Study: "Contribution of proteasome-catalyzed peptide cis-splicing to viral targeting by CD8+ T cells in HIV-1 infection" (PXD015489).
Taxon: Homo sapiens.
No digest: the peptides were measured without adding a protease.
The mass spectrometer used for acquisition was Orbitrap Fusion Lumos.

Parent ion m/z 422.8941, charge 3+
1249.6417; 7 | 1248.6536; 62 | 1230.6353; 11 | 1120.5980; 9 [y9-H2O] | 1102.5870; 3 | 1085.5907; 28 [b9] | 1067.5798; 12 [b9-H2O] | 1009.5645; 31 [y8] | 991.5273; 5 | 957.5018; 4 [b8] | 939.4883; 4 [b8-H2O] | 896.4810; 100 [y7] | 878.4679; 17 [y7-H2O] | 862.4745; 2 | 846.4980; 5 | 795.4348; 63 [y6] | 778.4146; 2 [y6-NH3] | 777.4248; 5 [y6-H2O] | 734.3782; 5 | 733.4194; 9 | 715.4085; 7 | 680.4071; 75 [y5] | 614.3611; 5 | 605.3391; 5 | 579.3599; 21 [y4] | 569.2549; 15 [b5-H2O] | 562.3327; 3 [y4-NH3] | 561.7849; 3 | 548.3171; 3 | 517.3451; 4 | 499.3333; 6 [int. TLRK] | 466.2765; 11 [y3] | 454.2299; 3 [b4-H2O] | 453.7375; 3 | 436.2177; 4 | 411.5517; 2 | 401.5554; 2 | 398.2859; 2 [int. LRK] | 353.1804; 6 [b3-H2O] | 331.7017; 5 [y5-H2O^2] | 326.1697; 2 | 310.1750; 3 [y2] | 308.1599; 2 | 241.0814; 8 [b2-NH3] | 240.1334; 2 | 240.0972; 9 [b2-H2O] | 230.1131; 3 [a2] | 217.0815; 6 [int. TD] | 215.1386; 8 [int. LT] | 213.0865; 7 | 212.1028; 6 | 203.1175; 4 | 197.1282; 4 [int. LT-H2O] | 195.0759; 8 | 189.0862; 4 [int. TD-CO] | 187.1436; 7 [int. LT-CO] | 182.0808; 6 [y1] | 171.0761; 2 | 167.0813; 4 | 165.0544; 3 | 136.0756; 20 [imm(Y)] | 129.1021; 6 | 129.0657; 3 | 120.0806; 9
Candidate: QELTDTLRKY (0.99)
Precursor mass error: -0.9 ppm
Share of listed intensity explained: 71%
Backbone bonds with an ion: 8 of 9
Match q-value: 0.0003
Taxon: Homo sapiens
Residues the ladder does not order: Q1-E2